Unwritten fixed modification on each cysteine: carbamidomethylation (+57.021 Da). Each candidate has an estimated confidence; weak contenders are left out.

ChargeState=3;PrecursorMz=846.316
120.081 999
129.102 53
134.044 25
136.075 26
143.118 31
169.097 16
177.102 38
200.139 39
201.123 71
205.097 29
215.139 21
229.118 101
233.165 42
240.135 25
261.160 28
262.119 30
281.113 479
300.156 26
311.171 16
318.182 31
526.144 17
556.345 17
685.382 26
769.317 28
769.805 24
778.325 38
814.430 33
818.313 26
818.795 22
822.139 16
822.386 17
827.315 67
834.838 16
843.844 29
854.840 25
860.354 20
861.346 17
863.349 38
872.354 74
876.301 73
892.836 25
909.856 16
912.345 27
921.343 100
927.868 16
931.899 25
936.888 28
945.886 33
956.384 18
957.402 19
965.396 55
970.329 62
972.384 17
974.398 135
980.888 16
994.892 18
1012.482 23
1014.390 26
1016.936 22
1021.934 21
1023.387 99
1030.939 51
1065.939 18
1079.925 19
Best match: VEAKKEES(ph)EES(ph)DDDMGFGLFD (almost certain, 99%)
PTMs: phosphorylation on S8 and phosphorylation on S11; Elemental formula: C100H151N23O48P2S; From protein: Large ribosomal subunit protein P1 (RPLP1, P05386)
Fragment annotation: 120.081 (imm. F), 281.113 (y2), 229.118 (b2), 921.343 (b16-H3PO4++), 1023.387 (b18-H3PO4++), 876.301 (b14++), 201.123 (a2), 827.315 (b14-H3PO4++), 970.329 (b16++), 233.165 (internal LF-CO), 200.139 (internal AK), 177.102 (internal GF-CO), 814.430 (b7), 318.182 (internal FGL), 262.119 (internal GFG), 205.097 (internal GF), 261.160 (internal LF), 300.156 (b3), 685.382 (b6), 892.836 (b15-H3PO4++), 134.044 (y1), 769.805 (b13-H3PO4++), 1079.925 (b19-H3PO4++), 556.345 (b5)

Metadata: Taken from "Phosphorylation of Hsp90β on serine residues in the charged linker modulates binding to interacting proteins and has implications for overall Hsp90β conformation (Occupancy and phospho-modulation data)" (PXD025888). Species: Homo sapiens. Which instrument? Orbitrap Fusion.